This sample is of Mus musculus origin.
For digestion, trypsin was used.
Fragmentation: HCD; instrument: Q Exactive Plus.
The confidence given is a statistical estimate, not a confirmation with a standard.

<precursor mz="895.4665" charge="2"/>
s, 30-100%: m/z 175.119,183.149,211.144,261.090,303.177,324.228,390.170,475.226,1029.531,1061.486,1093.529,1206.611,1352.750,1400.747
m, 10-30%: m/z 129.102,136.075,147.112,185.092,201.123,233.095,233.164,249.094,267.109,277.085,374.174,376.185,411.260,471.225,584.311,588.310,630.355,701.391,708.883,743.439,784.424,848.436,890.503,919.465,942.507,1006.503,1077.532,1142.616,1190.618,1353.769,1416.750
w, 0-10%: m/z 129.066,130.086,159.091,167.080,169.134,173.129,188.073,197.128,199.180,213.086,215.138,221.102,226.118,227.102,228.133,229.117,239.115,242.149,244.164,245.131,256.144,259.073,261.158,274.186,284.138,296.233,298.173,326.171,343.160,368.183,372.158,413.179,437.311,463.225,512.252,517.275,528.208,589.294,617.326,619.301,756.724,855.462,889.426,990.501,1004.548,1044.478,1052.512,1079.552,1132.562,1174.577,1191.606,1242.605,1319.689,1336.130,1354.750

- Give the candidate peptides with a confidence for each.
  MELPIISSAM[+15.9949]LIGDQR [99%]

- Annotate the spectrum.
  [(175.119, "y1"), (233.095, "a2"), (261.090, "b2"), (303.177, "y2"), (324.228, "int. LPI"), (374.174, "b3"), (411.260, "int. PIIS"), (437.311, "int. LPII"), (471.225, "b4"), (475.226, "y4"), (584.311, "b5"), (588.310, "y5"), (701.391, "y6"), (708.883, "y13^2+"), (784.424, "b7"), (848.436, "y7"), (855.462, "y8-CH4SO"), (919.465, "y8"), (1006.503, "y9"), (1029.531, "y10-CH4SO"), (1093.529, "y10"), (1142.616, "y11-CH4SO"), (1206.611, "y11"), (1319.689, "y12"), (1352.750, "y13-CH4SO"), (1416.750, "y13")]

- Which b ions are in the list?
  b2, b3, b4, b5 and b7.